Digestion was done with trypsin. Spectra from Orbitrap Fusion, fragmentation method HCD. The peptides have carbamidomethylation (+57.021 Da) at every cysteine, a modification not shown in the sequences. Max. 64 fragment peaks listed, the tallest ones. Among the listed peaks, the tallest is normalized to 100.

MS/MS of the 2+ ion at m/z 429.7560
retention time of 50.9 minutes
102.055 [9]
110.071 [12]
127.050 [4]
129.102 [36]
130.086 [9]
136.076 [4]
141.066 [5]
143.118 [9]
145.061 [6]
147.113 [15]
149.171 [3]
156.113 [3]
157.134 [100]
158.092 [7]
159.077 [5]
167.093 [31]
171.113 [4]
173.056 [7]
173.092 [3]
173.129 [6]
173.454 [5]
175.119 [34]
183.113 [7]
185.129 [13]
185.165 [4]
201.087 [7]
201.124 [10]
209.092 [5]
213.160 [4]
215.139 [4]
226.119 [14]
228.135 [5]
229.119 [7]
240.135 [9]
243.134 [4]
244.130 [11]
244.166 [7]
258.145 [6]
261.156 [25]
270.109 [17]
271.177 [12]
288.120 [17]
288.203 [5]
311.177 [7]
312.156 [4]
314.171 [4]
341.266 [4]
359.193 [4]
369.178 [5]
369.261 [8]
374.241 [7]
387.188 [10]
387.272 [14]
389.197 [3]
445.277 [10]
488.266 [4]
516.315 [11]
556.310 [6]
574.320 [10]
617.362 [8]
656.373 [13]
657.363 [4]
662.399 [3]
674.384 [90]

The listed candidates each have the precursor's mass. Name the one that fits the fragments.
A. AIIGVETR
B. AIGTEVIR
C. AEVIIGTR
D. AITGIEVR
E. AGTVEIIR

Option: B; peptide: AIGTEVIR. Matched b and y ions by option: 3 for A, 7 for B, 2 for C, 4 for D and 2 for E.

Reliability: 99%
Explained peaks: 175.119: y1, 288.203: y2, 387.272: y3, 516.315: y4, 617.362: y5, 674.384: y6, 185.129: b2, 158.092: y1-NH3, 271.177: y2-NH3, 369.261: y3-H2O, 656.373: y6-H2O, 657.363: y6-NH3, 157.134: a2, 141.066: internal-GT-H2O, 143.118: internal-IG-CO, 159.077: internal-GT, 171.113: internal-IG, 185.165: internal-VI-CO, 201.124: internal-EV-CO, 213.160: internal-VI, 229.119: internal-EV, 270.109: internal-GTE-H2O, 288.120: internal-GTE, 387.188: internal-GTEV, 102.055: E immonium